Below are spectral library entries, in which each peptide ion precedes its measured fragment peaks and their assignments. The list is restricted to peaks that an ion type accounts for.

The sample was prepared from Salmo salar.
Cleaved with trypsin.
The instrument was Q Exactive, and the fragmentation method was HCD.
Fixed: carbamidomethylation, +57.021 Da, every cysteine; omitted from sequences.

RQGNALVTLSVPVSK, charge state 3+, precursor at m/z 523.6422
(101.071 40) Q immonium
(129.102 194) y1-H2O
(130.087 71) y1-NH3
(147.113 125) y1
(169.133 140) internal VP-CO
(173.128 89) internal VT-CO
(183.112 71) internal VT-H2O
(187.144 391) internal TL-CO
(197.128 160) internal VP
(201.123 97) internal VT
(215.139 106) internal TL
(216.135 66) y2-H2O
(228.620 49) b4²⁺
(234.145 380) y2
(264.138 214) b5²⁺
(284.161 206) internal SVP
(296.197 88) internal VPV
(302.171 91) internal TLS
(320.680 79) b6²⁺
(333.212 49) y3
(383.229 100) internal SVPV
(411.731 84) b8-H2O²⁺
(420.739 43) b8²⁺
(430.266 999) y4
(456.231 179) b4
(499.271 207) a5
(527.268 727) b5
(529.334 92) y5
(612.358 232) a6
(616.368 421) y6
(640.352 891) b6
(711.425 200) a7
(729.447 180) y7
(739.420 235) b7
(822.452 127) b8-H2O
(830.498 201) y8
(840.474 73) b8
(929.562 53) y9
Confidence: 99%